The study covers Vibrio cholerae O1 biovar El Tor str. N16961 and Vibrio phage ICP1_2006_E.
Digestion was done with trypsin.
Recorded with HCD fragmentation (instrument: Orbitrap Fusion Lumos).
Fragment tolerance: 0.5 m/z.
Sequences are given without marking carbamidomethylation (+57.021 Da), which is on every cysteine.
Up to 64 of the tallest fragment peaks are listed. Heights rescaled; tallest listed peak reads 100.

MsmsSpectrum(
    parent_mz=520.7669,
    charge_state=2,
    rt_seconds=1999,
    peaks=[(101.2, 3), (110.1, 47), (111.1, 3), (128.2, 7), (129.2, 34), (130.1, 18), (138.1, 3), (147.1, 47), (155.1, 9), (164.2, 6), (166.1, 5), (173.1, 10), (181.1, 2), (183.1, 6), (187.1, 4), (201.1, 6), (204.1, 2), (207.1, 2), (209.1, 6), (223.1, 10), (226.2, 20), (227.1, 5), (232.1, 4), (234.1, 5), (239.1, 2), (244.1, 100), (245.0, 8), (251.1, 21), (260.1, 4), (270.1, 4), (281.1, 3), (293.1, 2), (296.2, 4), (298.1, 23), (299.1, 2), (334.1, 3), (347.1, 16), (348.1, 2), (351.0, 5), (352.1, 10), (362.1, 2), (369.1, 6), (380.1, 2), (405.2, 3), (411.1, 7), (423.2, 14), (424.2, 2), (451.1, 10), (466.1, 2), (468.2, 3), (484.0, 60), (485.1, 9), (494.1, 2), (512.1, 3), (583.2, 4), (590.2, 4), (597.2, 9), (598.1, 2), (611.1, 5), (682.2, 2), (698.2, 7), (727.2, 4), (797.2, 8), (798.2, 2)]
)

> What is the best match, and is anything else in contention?
* VTLHCADPK (99%)

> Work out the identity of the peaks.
[(147.1, "y1"), (244.1, "y2"), (590.2, "y5"), (727.2, "y6"), (201.1, "b2"), (451.1, "b4"), (682.2, "b6"), (129.2, "y1-H2O"), (226.2, "y2-H2O"), (183.1, "b2-H2O"), (296.2, "b3-H2O"), (173.1, "a2"), (110.1, "imm H")]

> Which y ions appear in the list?
y1, y2, y5 and y6.

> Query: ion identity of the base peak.
The peak at m/z 244.1 is assigned to y2, which represents the last 2 residues (PK), charge 1+.

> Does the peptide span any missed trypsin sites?
None.